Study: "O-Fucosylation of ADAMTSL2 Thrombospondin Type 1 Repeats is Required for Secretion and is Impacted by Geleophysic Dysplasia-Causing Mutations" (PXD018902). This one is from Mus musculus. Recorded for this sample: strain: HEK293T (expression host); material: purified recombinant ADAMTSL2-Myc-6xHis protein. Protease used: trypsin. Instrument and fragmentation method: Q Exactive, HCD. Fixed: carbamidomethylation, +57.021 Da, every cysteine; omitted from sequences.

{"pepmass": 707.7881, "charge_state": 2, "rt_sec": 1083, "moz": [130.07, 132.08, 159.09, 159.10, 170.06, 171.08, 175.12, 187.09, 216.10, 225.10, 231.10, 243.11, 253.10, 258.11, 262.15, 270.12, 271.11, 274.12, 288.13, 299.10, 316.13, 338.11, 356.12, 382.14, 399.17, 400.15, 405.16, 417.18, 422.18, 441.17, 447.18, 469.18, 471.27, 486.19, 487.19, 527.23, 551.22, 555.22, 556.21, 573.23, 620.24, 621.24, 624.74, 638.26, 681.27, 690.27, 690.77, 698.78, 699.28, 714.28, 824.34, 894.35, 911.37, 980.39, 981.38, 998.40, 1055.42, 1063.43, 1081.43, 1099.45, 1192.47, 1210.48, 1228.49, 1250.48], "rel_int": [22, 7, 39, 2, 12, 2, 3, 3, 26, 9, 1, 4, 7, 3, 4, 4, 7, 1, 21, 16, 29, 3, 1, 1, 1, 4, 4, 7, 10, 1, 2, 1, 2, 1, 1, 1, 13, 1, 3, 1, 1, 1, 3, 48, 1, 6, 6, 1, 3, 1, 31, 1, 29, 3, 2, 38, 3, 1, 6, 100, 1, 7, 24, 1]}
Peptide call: WETSSWSECSR - near certain, 99%
Modified residues: only the fixed ones
Formula: C59H83N17O22S
Theoretical neutral mass: 1413.5619 Da
Mass error: -0.2 ppm
Bonds covered: 10 of 10
Protein: ADAMTS-like protein 2 (Adamtsl2, Q7TSK7)
Residues: 632-642
Taxon: Mus musculus
Order taken from the database: none
Explained peaks:
  175.12 y1
  262.15 y2
  422.18 y3
  551.22 y4
  638.26 y5
  824.34 y6
  911.37 y7
  998.40 y8
  1099.45 y9
  1228.49 y10
  316.13 b2
  417.18 b3
  405.16 y3-NH3
  620.24 y5-H2O
  621.24 y5-NH3
  447.18 y7-H2O^2
  980.39 y8-H2O
  981.38 y8-NH3
  1081.43 y9-H2O
  1210.48 y10-H2O
  399.17 b3-H2O
  486.19 b4-H2O
  573.23 b5-H2O
  288.13 a2
  698.78 prec-H2O^2
  231.10 int. ET
  274.12 int. SW
  159.09 imm(W)